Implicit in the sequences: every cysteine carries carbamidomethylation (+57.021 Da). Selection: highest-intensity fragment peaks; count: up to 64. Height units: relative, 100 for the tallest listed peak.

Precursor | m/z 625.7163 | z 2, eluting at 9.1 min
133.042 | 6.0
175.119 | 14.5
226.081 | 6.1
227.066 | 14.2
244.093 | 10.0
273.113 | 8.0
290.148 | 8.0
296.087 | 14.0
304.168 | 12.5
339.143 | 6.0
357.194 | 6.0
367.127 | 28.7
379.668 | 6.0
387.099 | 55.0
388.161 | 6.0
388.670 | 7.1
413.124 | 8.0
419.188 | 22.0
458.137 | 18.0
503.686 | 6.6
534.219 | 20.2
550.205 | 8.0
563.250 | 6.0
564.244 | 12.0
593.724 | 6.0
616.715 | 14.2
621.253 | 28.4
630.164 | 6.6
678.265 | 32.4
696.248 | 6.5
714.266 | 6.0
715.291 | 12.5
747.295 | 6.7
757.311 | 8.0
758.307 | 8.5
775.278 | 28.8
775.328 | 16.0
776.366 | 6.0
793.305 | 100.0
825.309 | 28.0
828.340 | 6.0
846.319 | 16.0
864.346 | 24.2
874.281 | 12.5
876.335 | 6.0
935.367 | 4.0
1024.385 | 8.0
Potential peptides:
#1 [Gln->pyro-Glu]-QDCADGSDEDR, probability 99%
Modified residues: cyclisation to pyroglutamate on the N-terminus | Elemental formula: C45H67N15O25S | Calculated mass: 1249.4153 Da
Fragment assignments:
y1	175.119
y2	290.148
y3	419.188
y4	534.219
y5	621.253
y6	678.265
y7	793.305
y8	864.346
y9	1024.385
b2	227.066
b3	387.099
b4	458.137
y7-H2O	775.278
y8-H2O	846.319
y9-H2O^2	503.686
precursor-H2O^2	616.715
ADG internal	244.093
imm C(cam)	133.042

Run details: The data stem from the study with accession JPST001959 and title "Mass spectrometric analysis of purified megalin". Biological source: Rattus rattus. Sample conditions: extract: purified megalin with co-purified proteins. Protease for the digest: trypsin. The instrument was TripleTOF 5600.